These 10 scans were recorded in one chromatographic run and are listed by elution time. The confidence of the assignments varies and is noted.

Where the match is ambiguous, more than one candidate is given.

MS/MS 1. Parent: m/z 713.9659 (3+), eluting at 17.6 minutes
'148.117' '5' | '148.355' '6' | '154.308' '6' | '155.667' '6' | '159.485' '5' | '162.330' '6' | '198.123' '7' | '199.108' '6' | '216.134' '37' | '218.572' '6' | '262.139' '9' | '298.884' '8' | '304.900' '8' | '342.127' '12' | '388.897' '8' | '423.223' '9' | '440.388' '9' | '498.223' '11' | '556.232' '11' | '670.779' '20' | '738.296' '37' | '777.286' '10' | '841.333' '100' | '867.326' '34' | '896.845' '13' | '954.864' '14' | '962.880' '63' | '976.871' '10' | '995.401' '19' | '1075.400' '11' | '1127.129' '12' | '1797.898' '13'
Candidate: SKNEPEDTEDKEGC[+57.0215]QMDK
ID confidence: 0.90
Modifications: carbamidomethylation on C14 | Error: +1.2 ppm | From protein: MYND-type zinc finger-containing chromatin reader ZMYND8 (ZMYND8, Q9ULU4)
Explained peaks: y14++ at 841.333, y16++ at 962.880, y6 at 738.296, b2 at 216.134, y7 at 867.326, y11++ at 670.779, y15-H2O++ at 896.845, y8++ at 498.223, y2 at 262.139, b2-H2O at 198.123, b2-NH3 at 199.108

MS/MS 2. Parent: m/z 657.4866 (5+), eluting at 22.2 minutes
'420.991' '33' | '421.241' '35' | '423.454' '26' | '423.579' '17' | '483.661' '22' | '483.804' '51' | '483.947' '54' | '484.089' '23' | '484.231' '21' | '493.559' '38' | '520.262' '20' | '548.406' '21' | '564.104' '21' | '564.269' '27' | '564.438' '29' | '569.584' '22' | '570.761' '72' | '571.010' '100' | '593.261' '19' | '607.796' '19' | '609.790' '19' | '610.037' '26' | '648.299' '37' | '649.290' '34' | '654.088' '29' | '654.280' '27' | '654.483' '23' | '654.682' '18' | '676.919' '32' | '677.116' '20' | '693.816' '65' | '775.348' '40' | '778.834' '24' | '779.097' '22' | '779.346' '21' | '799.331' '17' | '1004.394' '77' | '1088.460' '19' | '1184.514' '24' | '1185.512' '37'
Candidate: [+43.0058]-EGSRPMMGDHRDGQHYGDDRHGHGGPPER
ID confidence: 0.60
Explained peaks: b9 at 1004.394, y13++ at 693.816, y14++ at 775.348, b11++ at 649.290, precursor-NH3^5 at 654.088, y11++ at 607.796, b14++ at 799.331

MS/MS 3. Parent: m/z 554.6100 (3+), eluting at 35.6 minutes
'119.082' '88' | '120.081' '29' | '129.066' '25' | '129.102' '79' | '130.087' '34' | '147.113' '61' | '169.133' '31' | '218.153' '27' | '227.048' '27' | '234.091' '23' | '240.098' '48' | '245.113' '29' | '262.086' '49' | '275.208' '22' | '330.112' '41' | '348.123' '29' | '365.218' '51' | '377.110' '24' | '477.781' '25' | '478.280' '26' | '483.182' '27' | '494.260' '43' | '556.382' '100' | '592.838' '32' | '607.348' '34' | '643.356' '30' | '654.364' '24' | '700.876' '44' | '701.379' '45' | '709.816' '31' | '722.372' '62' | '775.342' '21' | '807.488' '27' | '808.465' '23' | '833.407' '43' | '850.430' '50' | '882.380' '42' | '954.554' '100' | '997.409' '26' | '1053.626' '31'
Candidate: TC[+57.0215]DTMVFNHPAIKK
ID confidence: 0.99
Modifications: carbamidomethylation on C2 | Error: +1.0 ppm | From protein: YEATS domain-containing protein 2 (YEATS2, Q9ULM3)
Explained peaks: y8 at 954.554, y5 at 556.382, y1-H2O at 129.102, y1 at 147.113, b2 at 262.086, y12++ 13C at 701.379, y12++ at 700.876, int DTM-H2O at 330.112, y1-NH3 at 130.087, y10++ at 592.838, y9 at 1053.626, y11++ at 643.356, int DTM at 348.123, immonium F at 120.081, y7 at 807.488, y8++ 13C at 478.280, y8++ at 477.781, b3 at 377.110, a2 at 234.091, y2 at 275.208

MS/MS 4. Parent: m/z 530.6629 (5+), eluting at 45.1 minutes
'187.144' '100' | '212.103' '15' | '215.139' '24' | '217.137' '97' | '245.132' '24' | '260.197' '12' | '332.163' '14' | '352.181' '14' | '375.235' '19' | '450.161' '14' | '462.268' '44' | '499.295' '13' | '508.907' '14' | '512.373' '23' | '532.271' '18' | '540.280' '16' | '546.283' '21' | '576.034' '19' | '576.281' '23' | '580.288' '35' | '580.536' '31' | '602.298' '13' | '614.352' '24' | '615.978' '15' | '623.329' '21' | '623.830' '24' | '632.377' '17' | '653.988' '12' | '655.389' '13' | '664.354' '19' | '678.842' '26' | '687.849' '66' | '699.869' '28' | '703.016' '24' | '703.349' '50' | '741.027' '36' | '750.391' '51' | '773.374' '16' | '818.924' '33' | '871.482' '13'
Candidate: MLSPNFDAHHTAMLTRGEQHLSR
ID confidence: 0.90
Modifications: none | Error: +3.1 ppm | From protein: One cut domain family member 2 (ONECUT2, O95948)
Explained peaks: a2 at 217.137, y13++ at 750.391, y18+++ 13C at 703.349, y19+++ at 741.027, y14++ at 818.924, y12++ at 699.869, y18+++ at 703.016, b2 at 245.132, y14+++ at 546.283, y5-NH3 at 623.329, y3 at 375.235, y11++ at 664.354, y20+++ at 773.374, b3 at 332.163, y17+++ at 653.988

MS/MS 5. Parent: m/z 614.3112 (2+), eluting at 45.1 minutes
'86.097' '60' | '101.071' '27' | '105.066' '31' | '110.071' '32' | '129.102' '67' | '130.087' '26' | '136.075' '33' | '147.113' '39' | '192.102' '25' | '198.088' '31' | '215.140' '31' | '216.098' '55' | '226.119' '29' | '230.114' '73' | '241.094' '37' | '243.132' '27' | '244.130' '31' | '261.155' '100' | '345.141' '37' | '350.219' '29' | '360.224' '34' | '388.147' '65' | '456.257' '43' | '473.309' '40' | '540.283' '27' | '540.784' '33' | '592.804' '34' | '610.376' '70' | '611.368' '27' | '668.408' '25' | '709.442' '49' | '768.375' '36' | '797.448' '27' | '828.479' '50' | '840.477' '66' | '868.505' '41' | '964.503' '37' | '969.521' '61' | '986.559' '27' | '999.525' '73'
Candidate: [+43.0058]-SQEMVHLVNK
ID confidence: 0.99
Modifications: carbamylation on the N-terminus | Error: +0.1 ppm | From protein: CD44 antigen (CD44, P16070)
Explained peaks: y2 at 261.155, y1-H2O at 129.102, y7 at 840.477, b3 at 388.147, y8 at 969.521, immonium L/I at 86.097, y6 at 709.442, y4 at 473.309, y1 at 147.113, b2-H2O at 241.094, y3 at 360.224, y9-NH3++ at 540.784, immonium H at 110.071, y2-NH3 at 244.130, int VHL at 350.219, immonium Q at 101.071, y9-H2O++ at 540.283, y1-NH3 at 130.087

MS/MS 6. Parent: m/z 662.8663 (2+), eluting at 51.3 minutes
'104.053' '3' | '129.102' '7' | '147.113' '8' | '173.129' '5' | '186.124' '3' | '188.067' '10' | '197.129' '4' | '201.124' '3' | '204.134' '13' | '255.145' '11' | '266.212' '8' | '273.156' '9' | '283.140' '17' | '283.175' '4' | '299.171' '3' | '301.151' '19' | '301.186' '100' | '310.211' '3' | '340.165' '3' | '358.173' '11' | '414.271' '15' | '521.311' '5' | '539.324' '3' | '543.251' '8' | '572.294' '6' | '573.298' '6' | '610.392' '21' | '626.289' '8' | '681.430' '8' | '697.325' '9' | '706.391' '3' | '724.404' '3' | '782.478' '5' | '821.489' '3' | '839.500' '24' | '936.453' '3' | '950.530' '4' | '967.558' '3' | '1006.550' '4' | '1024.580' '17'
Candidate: [+43.0058]-GSLGQGTAPVLPGK
ID confidence: 0.99
Modifications: carbamylation on the N-terminus | Error: +2.6 ppm | From protein: Treacle protein (TCOF1, Q13428)
Explained peaks: y3 at 301.186, y9 at 839.500, y6 at 610.392, b3 at 301.151, b3-H2O at 283.140, y11 at 1024.580, y4 at 414.271, y2 at 204.134, b4 at 358.173, b2 at 188.067, a3 at 273.156, b8-H2O at 697.325, b7-H2O at 626.289, y1 at 147.113, b6 at 543.251, y7 at 681.430, y1-H2O at 129.102, int SL-CO at 173.129, y8 at 782.478, y3-H2O at 283.175, y10-NH3 at 950.530, int PV at 197.129, int SL at 201.124, y2-H2O at 186.124, b4-H2O at 340.165, y10 at 967.558, y9-H2O at 821.489, int LGQ at 299.171, int PVL at 310.211

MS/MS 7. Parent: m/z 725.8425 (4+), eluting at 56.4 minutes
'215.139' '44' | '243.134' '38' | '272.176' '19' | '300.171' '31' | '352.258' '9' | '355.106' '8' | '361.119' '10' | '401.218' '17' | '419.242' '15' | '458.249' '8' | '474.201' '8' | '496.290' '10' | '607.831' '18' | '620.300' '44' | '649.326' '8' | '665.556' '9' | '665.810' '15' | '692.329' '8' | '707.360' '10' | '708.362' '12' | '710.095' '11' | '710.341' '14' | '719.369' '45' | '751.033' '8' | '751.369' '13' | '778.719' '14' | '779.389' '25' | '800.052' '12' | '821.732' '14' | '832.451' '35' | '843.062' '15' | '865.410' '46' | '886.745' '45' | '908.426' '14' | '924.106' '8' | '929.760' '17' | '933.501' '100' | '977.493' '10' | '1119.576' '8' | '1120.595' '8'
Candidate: LEMEM[+15.9949]EAARHEHQVMLMRQDLMR
ID confidence: 0.40
Also possible: LEM[+15.9949]EMEAARHEHQVMLMRQDLMR 0.25; LEMEMEAARHEHQVM[+15.9949]LMRQDLMR 0.10; LEMEMEAARHEHQVMLM[+15.9949]RQDLMR 0.10
The site of the modification is ambiguous.
From protein: Non-POU domain-containing octamer-binding protein (NONO, Q15233)
Explained peaks under the best match: y21+++ at 886.745, a2 at 215.139, b2 at 243.134, y12++ at 779.389, y22+++ at 929.760, y3 at 419.242, y20+++ at 843.062, y18+++ 13C at 751.369, y19+++ at 800.052, y18+++ at 751.033

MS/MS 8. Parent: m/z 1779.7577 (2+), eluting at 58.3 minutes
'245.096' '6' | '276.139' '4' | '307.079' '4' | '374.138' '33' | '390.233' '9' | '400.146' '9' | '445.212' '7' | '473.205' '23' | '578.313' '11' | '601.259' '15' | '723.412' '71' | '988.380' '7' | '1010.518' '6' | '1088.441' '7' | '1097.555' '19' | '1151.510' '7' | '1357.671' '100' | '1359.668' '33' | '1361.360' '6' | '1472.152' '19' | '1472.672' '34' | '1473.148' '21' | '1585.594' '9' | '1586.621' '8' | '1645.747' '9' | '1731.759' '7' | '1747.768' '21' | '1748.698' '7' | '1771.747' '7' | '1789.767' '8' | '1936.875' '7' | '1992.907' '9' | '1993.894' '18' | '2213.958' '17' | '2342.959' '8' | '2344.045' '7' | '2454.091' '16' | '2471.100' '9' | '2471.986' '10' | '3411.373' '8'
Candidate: QGSGSSQ[+0.9840]PMEVQEGYGFGSGDDPYSSAEPHVSGVK
ID confidence: 0.20
Also possible: Q[+0.9840]GSGSSQPMEVQEGYGFGSGDDPYSSAEPHVSGVK 0.15; QGSGSSQPMEVQ[+0.9840]EGYGFGSGDDPYSSAEPHVSGVK 0.15; QGSGSSQPMEVQEGYGFGSGDDPYSSAEPHVSGVK picked at isotope +1 0.10
Explained peaks under the best match: y13 at 1357.671, y7 at 723.412, y11 at 1097.555, y4 at 390.233, b5-NH3 at 400.146, y10 at 1010.518

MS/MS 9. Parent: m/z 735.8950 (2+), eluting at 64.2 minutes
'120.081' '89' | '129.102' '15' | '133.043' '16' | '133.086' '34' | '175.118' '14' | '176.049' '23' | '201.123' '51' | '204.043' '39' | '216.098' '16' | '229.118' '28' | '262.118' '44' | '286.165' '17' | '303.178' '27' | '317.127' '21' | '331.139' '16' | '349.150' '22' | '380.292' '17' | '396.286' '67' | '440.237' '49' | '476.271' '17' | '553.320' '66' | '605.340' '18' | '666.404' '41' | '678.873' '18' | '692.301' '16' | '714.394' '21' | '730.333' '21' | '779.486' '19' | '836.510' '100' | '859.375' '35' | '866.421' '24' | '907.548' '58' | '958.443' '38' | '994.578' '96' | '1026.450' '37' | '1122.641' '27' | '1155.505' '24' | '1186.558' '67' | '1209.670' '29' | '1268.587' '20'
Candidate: [+43.0058]-AFSQSAGLILHQR
ID confidence: 0.99
Modifications: carbamylation on the N-terminus | Error: +1.0 ppm | From protein: Zinc finger protein with KRAB and SCAN domains 8 (ZKSCAN8, Q15776)
Explained peaks: y7 at 836.510, y9 at 994.578, immonium F at 120.081, y4 at 553.320, y8 at 907.548, y3 at 440.237, b2 at 262.118, y5 at 666.404, y11 at 1209.670, y2 at 303.178, y10 at 1122.641, b3 at 349.150, y6 at 779.486, y12++ at 678.873, y11++ at 605.340, int SQ at 216.098, b7 at 692.301, b3-H2O at 331.139, y1 at 175.118

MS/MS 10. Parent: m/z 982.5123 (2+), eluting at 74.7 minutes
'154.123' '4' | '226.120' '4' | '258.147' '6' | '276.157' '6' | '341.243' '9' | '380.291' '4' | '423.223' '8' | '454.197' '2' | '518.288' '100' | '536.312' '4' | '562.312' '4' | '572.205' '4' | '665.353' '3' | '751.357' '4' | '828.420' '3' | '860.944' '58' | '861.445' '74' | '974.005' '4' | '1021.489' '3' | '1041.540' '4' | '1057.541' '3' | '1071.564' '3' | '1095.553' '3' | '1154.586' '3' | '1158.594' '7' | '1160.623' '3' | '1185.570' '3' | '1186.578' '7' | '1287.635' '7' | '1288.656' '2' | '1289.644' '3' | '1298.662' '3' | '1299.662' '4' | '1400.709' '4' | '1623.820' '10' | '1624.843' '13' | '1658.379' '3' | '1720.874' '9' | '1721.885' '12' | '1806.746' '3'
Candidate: KNPPSGDLLNVYELFEK picked at isotope +1
ID confidence: 0.85
Also possible: KN[+0.9840]PPSGDLLNVYELFEK 0.05
Either deamidation, or the instrument picked a heavier isotope.
Modifications: none | From protein: BEN domain-containing protein 3 (BEND3, Q5T5X7)
Explained peaks under the best match: y4-H2O at 518.288, y15++ 13C at 861.445, y15++ at 860.944, y15 13C at 1721.885, y14 at 1623.820, y15 at 1720.874, y3 at 423.223, y2-H2O at 258.147, y2 at 276.157, y4 at 536.312, b12 13C at 1299.662, y8 at 1041.540, b2-NH3 at 226.120, b12 at 1298.662, y6 at 828.420, y5 at 665.353, int PPSGD at 454.197

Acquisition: Sample organism: Homo sapiens. Experimental condition: strain: U2OS; treatment: untreated; time: 0 h; extract: His10-SUMO-2 conjugate purification (denaturing). Protein digestion was performed with trypsin. Fragmentation technique: HCD.